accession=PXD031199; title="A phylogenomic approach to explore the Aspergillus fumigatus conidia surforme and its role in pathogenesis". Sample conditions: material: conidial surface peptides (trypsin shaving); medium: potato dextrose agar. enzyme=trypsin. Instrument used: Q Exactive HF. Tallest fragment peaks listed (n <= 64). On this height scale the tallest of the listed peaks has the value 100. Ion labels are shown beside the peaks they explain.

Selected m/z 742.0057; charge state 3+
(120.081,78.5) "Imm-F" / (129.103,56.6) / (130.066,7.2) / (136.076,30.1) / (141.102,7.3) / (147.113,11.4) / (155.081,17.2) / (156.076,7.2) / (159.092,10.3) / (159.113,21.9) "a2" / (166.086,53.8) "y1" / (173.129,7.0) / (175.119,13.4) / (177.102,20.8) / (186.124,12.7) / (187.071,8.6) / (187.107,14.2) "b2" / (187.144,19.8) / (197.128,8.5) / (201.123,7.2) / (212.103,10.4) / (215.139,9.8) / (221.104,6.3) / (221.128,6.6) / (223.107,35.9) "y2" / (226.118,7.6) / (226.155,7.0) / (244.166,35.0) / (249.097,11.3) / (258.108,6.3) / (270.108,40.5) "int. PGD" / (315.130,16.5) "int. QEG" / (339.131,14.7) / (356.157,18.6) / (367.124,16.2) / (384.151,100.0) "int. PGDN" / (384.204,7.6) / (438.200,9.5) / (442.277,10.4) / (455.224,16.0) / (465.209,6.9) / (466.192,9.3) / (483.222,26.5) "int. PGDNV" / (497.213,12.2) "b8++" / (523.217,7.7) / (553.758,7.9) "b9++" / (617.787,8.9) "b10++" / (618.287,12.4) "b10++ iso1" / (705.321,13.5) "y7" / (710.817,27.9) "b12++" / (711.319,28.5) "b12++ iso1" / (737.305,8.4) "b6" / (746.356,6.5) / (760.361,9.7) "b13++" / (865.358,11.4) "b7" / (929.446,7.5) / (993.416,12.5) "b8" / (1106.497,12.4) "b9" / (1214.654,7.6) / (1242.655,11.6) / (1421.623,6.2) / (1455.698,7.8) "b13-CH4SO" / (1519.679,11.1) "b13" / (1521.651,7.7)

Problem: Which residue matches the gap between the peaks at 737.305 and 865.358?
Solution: A gap of 128.053 fits glutamine (Q), residue mass 128.059.

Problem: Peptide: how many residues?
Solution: Number of residues: 20.

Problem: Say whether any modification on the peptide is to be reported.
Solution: Yes, list oxidation on M4.

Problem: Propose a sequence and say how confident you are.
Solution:
1) SVEM(ox)HHQQLQEGVPGDNVGF (confidence 0.98)

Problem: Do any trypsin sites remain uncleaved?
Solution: No site was missed.

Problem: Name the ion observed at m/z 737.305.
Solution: The peak at m/z 737.305 is b6: the first 6 residues (SVEMHH), charge 1+.

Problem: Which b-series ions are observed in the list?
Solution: b2, b6, b7, b8, b9, b10, b12 and b13.

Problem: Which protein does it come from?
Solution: Elongation factor 1-alpha (IFM46972_08365, A0A8H3PET7, Aspergillus udagawae), residues 324 to 343 (not unique: other genes encoding it, 5).